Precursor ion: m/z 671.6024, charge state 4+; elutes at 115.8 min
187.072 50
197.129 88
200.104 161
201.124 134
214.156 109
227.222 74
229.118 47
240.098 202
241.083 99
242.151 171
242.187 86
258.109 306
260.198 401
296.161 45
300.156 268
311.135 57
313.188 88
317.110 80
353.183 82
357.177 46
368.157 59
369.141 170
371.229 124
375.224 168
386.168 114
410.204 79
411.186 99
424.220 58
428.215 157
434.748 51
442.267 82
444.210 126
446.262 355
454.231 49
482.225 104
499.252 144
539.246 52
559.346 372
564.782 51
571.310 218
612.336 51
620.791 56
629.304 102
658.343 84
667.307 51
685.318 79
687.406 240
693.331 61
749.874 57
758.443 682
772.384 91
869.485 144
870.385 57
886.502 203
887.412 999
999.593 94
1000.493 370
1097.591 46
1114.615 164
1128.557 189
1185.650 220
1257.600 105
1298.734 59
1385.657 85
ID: KLEAESNDLQEQIADLQAQIADLK - 99%
Formula: C114H191N31O43; Precursor mass error: +3.5 ppm; Cleavages seen: 21 of 23; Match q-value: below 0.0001; Source protein: Myosin-11a isoform X1 (myh11a, A0A8M9QFE6); Taxon: Danio rerio; Neutral mass: 2682.380 Da
Explained peaks:
187.072 50 int(AD)
197.129 88 n/a
200.104 161 int(QA)
201.124 134 int(DL-CO)
214.156 109 int(LQ-CO)
227.222 74 n/a
229.118 47 int(DL)
240.098 202 int(QE-H2O)
241.083 99 n/a
242.151 171 int(LQ)
242.187 86 b2+
258.109 306 int(QE)
260.198 401 y2+
296.161 45 n/a
300.156 268 int(IAD)
311.135 57 n/a
313.188 88 int(QIA)
317.110 80 int(SND)
353.183 82 n/a
357.177 46 int(DLQ)
368.157 59 int(QEQ-H2O)
369.141 170 n/a
371.229 124 b3+
375.224 168 y3+
386.168 114 int(QEQ)
410.204 79 n/a
411.186 99 n/a
424.220 58 n/a
428.215 157 int(QIAD)
434.748 51 y8-H2O++
442.267 82 b4+
444.210 126 b8++
446.262 355 y4+
454.231 49 n/a
482.225 104 n/a
499.252 144 int(LQEQ)
539.246 52 n/a
559.346 372 y5+
564.782 51 b10++
571.310 218 b5+
612.336 51 n/a
620.791 56 b11-NH3++
629.304 102 b11++
658.343 84 b6+
667.307 51 n/a
685.318 79 n/a
687.406 240 y6+
693.331 61 b12++
749.874 57 b13++
758.443 682 y7+
772.384 91 b7+
869.485 144 n/a
870.385 57 b8-NH3+
886.502 203 y8+
887.412 999 b8+
999.593 94 y9+
1000.493 370 b9+
1097.591 46 y10-NH3+
1114.615 164 y10+
1128.557 189 b10+
1185.650 220 y11+
1257.600 105 b11+
1298.734 59 y12+
1385.657 85 b12+

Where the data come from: Sample origin: Danio rerio. Proteolysis was carried out with trypsin. Tandem mass spectra were obtained by HCD.